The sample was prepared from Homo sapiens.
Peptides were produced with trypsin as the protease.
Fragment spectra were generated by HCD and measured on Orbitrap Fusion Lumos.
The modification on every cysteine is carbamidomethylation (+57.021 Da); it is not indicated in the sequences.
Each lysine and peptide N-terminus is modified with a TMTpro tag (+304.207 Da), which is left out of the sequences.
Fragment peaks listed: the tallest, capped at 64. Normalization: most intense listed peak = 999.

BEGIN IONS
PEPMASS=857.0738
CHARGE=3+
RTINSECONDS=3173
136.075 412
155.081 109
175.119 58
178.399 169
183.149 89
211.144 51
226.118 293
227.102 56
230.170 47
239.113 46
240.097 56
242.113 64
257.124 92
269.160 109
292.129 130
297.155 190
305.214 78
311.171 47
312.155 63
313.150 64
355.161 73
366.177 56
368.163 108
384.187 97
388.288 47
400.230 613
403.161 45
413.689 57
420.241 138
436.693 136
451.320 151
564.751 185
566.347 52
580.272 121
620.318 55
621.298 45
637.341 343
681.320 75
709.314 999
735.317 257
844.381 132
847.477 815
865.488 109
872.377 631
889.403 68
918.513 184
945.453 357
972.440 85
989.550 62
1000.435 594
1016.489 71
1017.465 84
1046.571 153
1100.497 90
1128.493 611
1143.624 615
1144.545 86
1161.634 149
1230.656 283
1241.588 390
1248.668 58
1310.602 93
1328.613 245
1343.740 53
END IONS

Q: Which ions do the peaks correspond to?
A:
b3	709.314
y9-H3PO4	847.477
b4	872.377
y13-H3PO4	1143.624
y4	400.230
b6	1128.493
b5	1000.435
immonium Y	136.075
b7	1241.588
y9	945.453
y7-H3PO4	637.341
int PGA	226.118
y14-H3PO4	1230.656
y7	735.317
b8	1328.613
int PGAA	297.155
y10-H3PO4	918.513
y12-H3PO4	1046.571
b1	420.241
a4	844.381
int YQ	292.129
b2	580.272
int PG	155.081
y7 2+	368.163
b8-H2O	1310.602
int QQ	257.124
a6	1100.497
int PL-CO	183.149
y12	1144.545
a5	972.440
intact tag	305.214
a3	681.320
y10	1016.489
int SPG	242.113
int SPGA	313.150
y11-H3PO4	989.550
y1	175.119
y15-H3PO4	1343.740
int PL	211.144

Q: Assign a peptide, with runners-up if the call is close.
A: DCEYQQISPGAAPLPAS(+79.97)PGAR, probability 99%

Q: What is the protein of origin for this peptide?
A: Palmitoyltransferase ZDHHC18 (ZDHHC18, Q9NUE0), residues 3 to 23.

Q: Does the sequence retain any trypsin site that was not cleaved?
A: There are none.

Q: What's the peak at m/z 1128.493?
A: m/z 1128.493 is identified as b6, representing the first 6 residues (DCEYQQ), charge 1+.

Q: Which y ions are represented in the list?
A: y1, y4, y7, y9, y10 and y12.